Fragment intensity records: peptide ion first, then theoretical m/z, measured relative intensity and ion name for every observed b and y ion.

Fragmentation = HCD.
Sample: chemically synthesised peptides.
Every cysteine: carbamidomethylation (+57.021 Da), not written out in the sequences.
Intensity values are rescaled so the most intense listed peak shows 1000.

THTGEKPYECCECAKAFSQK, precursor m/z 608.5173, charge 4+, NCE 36
	147.1128:200 = y1
	239.1139:1000 = b2
	275.1714:40 = y2
	340.1616:110 = b3
	354.7056:20 = y6^2
	362.2034:170 = y3
	390.2242:20 = y7^2
	397.1830:30 = b4
	457.7220:10 = b8^2
	470.2395:30 = y8^2
	509.2718:130 = y4
	526.2256:80 = b5
	580.3090:260 = y5
	593.2496:70 = y14^3
	602.2586:30 = b10^2
	614.7761:40 = y10^2
	635.9479:50 = y15^3
	641.5992:10 = b16^3
	654.3206:40 = b6
	682.2739:20 = b11^2
	694.7914:70 = y11^2
	697.9693:20 = y17^3
	708.4039:120 = y6
	719.6326:10 = b18^3
	731.6519:60 = y18^3
	746.7952:40 = b12^2
	759.3127:80 = y12^2
	779.4410:90 = y7
	826.8105:10 = b13^2
	840.8444:70 = y13^2
	862.3291:50 = b14^2
	889.3707:190 = y14^2
	939.4717:70 = y8
	953.4182:20 = y15^2
	1035.4293:10 = b17^2
	1068.5143:40 = y9
	1228.5449:30 = y10
	1388.5756:30 = y11
	1517.6182:20 = y12